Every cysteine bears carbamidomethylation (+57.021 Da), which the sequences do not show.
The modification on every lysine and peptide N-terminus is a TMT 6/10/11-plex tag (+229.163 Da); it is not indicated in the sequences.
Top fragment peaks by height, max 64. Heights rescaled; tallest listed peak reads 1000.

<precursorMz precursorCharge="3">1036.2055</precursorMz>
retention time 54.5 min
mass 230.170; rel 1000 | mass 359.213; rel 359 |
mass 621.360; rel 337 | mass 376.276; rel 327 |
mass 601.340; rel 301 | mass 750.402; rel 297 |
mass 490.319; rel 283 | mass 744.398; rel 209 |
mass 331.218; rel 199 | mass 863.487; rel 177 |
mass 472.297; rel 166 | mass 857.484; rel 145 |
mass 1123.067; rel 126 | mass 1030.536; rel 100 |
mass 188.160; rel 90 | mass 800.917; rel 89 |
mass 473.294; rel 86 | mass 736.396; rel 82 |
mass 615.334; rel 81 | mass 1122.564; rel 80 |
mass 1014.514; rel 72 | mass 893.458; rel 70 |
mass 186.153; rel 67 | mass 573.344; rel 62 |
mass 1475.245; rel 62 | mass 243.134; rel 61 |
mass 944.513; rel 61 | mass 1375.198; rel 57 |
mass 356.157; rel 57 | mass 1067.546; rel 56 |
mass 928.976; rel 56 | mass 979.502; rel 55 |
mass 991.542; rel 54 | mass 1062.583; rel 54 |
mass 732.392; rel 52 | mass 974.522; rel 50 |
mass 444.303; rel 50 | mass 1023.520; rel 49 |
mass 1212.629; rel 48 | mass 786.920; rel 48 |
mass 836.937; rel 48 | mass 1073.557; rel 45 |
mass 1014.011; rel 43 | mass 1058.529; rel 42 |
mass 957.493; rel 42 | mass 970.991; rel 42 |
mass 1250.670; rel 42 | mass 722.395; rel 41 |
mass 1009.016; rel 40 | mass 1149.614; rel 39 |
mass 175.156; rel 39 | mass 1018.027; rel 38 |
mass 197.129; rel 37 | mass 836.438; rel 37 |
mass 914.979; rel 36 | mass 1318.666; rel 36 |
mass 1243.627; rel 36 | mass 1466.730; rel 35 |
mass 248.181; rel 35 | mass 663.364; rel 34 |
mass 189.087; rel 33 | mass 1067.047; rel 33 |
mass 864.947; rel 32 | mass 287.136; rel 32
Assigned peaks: 189.087 TS internal, 230.170 intact tag, 243.134 LE internal, 287.136 SAQ internal, 331.218 a_1, 359.213 b_1, 376.276 y_1, 444.303 a_2, 472.297 b_2, 473.294 y_2-17, 490.319 y_2, 573.344 a_3, 601.340 b_3, 615.334 b_8^2+, 621.360 y_3, 663.364 b_9-17^2+, 732.392 y_4-18, 736.396 b_10^2+, 744.398 b_4, 750.402 y_4, 800.917 b_11^2+, 836.438 b_12^2+, 836.937 b_12^2+ isotope, 857.484 b_5, 863.487 y_5, 864.947 b_13^2+, 893.458 b_14^2+, 928.976 b_15^2+, 944.513 b_6, 970.991 b_16-17^2+, 974.522 y_6-17, 979.502 b_16^2+, 991.542 y_6, 1009.016 y_17-17^2+, 1014.011 b_17-18^2+, 1014.514 b_17-18^2+ isotope, 1030.536 precursor-17^3+, 1058.529 b_18^2+, 1062.583 y_7, 1073.557 b_7, 1122.564 b_19^2+, 1123.067 b_19^2+ isotope, 1149.614 y_8, 1212.629 b_8-17, 1243.627 b_21^2+, 1250.670 y_9
Ranked matches:
- ELEE[Methyl]ISERLEEAGGATSAQIEMNK (90%)
Mods: methylation on E4
Elemental formula: C125[13C]8H222N32[15N]2O48S
Theoretical neutral mass: 3105.5906 Da
Intensity explained: 87%

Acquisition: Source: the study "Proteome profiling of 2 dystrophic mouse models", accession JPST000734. The material is from Mus musculus. Sample details: strain: C57BL/6 background; material: tibialis anterior muscle; health: mixed: healthy and Duchenne muscular dystrophy models; time: 16 weeks of age; multiplexed genotypes: wild type, mdx, mdx52 (3 mice each); fraction: IEF fraction 29. The digestion used trypsin. Fragmentation: HCD; instrument: Q Exactive.